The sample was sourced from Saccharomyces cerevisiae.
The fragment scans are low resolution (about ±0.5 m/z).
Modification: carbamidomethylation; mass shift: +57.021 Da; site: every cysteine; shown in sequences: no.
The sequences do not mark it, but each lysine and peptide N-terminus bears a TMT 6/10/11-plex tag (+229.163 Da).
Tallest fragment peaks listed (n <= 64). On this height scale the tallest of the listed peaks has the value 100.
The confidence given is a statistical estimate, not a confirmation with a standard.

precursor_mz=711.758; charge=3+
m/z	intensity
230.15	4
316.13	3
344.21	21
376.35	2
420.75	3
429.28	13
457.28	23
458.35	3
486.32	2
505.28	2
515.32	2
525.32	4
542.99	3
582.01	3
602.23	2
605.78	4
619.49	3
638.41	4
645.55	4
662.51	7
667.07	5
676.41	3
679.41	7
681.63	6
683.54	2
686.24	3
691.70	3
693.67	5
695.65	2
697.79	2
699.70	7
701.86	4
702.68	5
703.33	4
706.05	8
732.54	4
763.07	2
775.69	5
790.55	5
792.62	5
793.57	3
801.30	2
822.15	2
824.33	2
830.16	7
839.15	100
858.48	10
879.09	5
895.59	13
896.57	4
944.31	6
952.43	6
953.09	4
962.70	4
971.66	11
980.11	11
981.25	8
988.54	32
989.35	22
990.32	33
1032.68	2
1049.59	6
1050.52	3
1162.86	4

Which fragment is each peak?
679.41 y3, 962.70 y6, 1049.59 y7, 525.32 y7^2, 1162.86 y8, 582.01 y8^2, 638.41 y9^2, 667.07 y10^2, 790.55 y12^2, 839.15 y13^2, 895.59 y14^2, 344.21 b1, 457.28 b2, 858.48 b6, 486.32 b7^2, 980.11 b14^2, 515.32 y2-NH3, 429.28 a2, 458.35 b2 13C, 1050.52 y7 13C

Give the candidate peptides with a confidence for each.
NIPCSGLLSGLIFKR (0.99)

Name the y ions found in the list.
y3, y6, y7, y8, y9, y10, y12, y13 and y14.

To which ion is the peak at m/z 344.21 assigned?
Ion b1 is the peak at m/z 344.21: the first residue (N), charge 1+.